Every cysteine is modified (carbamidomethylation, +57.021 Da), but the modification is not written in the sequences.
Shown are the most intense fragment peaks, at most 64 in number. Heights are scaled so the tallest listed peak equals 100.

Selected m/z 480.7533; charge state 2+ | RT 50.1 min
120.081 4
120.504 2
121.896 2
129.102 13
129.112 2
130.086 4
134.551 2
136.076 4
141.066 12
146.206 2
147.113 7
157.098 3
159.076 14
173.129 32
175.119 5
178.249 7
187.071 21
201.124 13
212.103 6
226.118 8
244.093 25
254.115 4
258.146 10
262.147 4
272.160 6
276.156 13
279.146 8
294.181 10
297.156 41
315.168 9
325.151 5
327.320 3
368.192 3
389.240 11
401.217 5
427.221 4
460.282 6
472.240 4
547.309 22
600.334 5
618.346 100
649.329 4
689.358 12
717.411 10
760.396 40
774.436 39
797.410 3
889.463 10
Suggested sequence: AN[Deamidated]GVASALEK
Posterior probability: 99%
Modified residues: deamidation on N2 | Chemical formula: C40H69N11O16 | Calculated monoisotopic mass: 959.4924 Da | Intensity explained: 57% | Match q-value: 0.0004
Peak assignments:
y1-H2O	129.102
y1-NH3	130.086
y1	147.113
int GV	157.098
a2	159.076
b2	187.071
b3	244.093
y2-H2O	258.146
int SAL	272.160
y2	276.156
int GVAS	315.168
b4-H2O	325.151
y3	389.240
precursor-NH3++	472.240
y5	547.309
y6-H2O	600.334
y6	618.346
y7	717.411
y8	774.436
y9	889.463

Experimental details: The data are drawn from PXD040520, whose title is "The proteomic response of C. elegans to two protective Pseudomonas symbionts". Organism(s): Caenorhabditis elegans. The study asks how two protective Pseudomonas isolates from the natural C. elegans microbiota change the host proteome. Wild-type worms were raised on peptone-free medium plates with lawns of P. lurida MYb11, P. fluorescens MYb115 or the control E. coli OP50, and were harvested as young adults, with four biological replicates per diet. Recorded for this sample: material: whole body; genotype: wild type; treatment: Escherichia coli OP50 (control); time: 12 h post L4 (young adult); medium: peptone-free medium plates. Proteins were subjected to digestion with trypsin. Note that the data were acquired on Orbitrap Fusion Lumos with HCD fragmentation.